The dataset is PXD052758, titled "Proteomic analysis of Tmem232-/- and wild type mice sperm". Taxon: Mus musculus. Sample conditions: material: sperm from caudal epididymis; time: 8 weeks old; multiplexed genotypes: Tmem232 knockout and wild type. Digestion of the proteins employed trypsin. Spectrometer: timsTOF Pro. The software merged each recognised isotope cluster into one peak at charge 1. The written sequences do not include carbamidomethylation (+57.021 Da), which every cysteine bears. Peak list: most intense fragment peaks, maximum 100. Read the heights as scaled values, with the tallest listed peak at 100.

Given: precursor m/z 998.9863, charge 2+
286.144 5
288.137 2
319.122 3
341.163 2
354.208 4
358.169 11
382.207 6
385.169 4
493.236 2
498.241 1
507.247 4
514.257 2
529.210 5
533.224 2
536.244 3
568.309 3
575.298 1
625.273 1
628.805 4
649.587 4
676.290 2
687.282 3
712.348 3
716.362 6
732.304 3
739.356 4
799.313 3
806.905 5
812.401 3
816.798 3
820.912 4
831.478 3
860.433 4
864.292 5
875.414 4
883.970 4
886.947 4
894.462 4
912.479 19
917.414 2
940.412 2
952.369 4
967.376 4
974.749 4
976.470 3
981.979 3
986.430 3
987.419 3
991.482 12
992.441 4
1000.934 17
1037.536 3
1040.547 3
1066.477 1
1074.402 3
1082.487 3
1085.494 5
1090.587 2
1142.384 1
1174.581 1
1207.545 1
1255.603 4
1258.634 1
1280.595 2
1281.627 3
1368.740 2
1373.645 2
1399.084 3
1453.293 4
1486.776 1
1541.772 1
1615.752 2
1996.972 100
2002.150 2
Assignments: {"358.169": "y4", "382.207": "b5", "493.236": "b6-H2O", "716.362": "y7", "739.356": "b8", "860.433": "b17-NH3²⁺", "894.462": "y9-H2O", "912.479": "y9", "940.412": "b10-NH3", "1040.547": "y10", "1085.494": "b11", "1258.634": "y12", "1281.627": "b13", "1373.645": "y13", "1615.752": "y15", "1996.972": "p"}
Putative peptide: GPAGVELN[Deamidated]SMQPVKETPGNA (prob. 85%)
PTMs: deamidation on N8 | Monoisotopic mass: 1995.9572 Da | Intensity explained: 48% | Bond coverage: 7 of 19 | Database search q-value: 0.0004 | From protein: Solute carrier family 2, facilitated glucose transporter member 3 (Slc2a3, P32037) | Protein positions: 474-493 | Organism: Mus musculus | Observed mass: 1995.958 Da | Order not fixed by the main ion series: G1-V5, E6-L7, S9-M10, P12-V13, K14-T16, P17-A20